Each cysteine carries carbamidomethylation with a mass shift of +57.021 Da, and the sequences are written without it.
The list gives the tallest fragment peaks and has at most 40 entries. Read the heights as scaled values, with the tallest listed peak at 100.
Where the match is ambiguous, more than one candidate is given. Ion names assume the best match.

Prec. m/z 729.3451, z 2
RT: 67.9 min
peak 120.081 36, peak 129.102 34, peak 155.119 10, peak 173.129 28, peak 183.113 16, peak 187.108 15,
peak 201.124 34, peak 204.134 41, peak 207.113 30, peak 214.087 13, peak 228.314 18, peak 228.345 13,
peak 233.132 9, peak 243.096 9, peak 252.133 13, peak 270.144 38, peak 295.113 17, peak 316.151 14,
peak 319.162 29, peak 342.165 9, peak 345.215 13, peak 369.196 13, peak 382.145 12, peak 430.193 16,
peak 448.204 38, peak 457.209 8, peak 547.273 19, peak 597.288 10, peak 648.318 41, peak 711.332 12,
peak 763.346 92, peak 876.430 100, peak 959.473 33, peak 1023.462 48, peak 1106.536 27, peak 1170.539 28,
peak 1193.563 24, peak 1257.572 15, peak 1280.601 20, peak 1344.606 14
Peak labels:
204.134,y2
319.162,y3
448.204,y4
547.273,y5
648.318,y6
763.346,y7
876.430,y8
1023.462,y9
1170.539,y10
1257.572,y11
1344.606,y12
201.124,b2
129.102,y1-H2O
187.108,y2-NH3
430.193,y4-H2O
316.151,y6-NH3++
959.473,y9-CH4SO
1106.536,y10-CH4SO
1193.563,y11-CH4SO
1280.601,y12-CH4SO
183.113,b2-H2O
270.144,b3-H2O
173.129,a2
295.113,int. FM[Oxidation]
382.145,int. SFM[Oxidation]
120.081,immonium F
Best candidate: LSSFM[Oxidation]IDTVEDGK
Chance of being right: 99%
Molecular formula: C62H100N14O24S
Theoretical neutral mass: 1456.6756 Da
Error: +0.1 ppm
Share of listed intensity explained: 82%
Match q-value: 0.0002
Precursor neutral mass: 1456.676 Da
Order not fixed by the main ion series: G12-K13

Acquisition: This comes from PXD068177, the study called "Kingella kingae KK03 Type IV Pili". The biological source of the sample is Kingella kingae PYKK081. Proteomic identification of proteins in purified type IV pili from wild-type Kingella kingae strain KK03, used to find the minor pilins that make up the pilus. A single pilus preparation was analysed; the rest of the study used genetics, adherence, motility and transformation assays. The sample: strain: KK03; genotype: wild type; material: purified type IV pili; medium: chocolate agar. Proteolytic enzyme: trypsin. Tandem mass spectra were obtained on Orbitrap Exploris 480.